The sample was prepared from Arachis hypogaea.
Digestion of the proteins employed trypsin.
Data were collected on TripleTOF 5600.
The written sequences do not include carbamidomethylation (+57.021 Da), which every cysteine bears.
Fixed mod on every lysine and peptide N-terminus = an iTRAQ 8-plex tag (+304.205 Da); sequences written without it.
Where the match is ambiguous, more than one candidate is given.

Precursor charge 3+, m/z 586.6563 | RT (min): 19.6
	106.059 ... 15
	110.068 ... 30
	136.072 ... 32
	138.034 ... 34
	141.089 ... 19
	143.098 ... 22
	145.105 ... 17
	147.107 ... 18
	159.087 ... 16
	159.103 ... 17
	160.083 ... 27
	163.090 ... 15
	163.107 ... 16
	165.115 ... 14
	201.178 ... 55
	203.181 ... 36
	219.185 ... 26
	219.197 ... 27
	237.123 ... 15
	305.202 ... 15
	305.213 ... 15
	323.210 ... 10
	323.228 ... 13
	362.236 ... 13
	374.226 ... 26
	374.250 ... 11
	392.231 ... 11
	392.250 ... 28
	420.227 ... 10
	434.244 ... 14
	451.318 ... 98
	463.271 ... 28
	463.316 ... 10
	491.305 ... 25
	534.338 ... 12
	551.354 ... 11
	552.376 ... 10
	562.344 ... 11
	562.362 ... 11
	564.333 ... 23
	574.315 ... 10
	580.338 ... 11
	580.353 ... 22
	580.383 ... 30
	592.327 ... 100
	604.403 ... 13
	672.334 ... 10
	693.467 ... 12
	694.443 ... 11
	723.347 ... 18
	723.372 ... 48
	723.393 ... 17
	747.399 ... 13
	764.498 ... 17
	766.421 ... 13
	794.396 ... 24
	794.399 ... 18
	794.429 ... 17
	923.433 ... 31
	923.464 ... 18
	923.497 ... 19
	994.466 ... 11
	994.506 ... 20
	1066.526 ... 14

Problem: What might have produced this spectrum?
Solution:
1. SAEMAEAALEK | very high, 99%

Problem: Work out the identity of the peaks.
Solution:
451.318	y1
580.353	y2
392.250	b1
592.327	b3
723.372	b4
794.399	b5
923.433	b6
994.466	b7
562.344	y2-H2O
374.226	y4-NH3++
574.315	b3-H2O
564.333	a3
305.213	whole tag

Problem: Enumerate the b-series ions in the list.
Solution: b1, b3, b4, b5, b6 and b7.

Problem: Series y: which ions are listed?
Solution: y1 and y2.

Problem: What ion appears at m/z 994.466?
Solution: m/z 994.466 = b7; the first 7 residues (SAEMAEA), charge 1+.

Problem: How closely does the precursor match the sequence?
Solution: Against the calculated m/z of 586.6570, the error is -1.1 ppm.